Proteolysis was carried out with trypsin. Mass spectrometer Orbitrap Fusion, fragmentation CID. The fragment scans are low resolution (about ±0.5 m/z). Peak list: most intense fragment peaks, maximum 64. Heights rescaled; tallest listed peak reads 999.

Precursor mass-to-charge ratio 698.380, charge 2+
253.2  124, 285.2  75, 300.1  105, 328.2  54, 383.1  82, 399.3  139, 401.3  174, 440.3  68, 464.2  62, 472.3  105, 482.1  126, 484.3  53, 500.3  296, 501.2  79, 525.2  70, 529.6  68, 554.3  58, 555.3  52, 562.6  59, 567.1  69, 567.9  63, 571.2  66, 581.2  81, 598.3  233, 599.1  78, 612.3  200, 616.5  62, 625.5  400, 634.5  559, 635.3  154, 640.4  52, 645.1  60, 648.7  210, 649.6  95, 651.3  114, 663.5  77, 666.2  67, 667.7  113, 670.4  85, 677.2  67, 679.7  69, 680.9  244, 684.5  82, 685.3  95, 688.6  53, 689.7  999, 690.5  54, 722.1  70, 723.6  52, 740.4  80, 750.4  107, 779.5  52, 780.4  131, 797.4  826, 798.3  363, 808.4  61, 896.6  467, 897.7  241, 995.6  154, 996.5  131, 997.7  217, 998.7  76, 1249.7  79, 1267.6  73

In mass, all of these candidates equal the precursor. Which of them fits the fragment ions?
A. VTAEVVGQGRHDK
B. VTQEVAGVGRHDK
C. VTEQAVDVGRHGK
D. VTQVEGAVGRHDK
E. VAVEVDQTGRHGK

A fits best. How many b and y ions does each candidate match? 17 for A, 10 for B, 6 for C, 11 for D and 7 for E.

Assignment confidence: 99%
Ions assigned:
  689.7 precursor-H2O(2+)
  797.4 y7
  896.6 y8
  625.5 b12(2+)
  798.3 y7+i
  500.3 b5
  897.7 y8+i
  997.7 b10
  612.3 y5
  401.3 b4
  995.6 y9
  399.3 y3
  780.4 y7-NH3
  472.3 a5
  383.1 b4-H2O
  740.4 y6
  1249.7 b12
  501.2 b5+i
  998.7 b10+i
  779.5 y7-H2O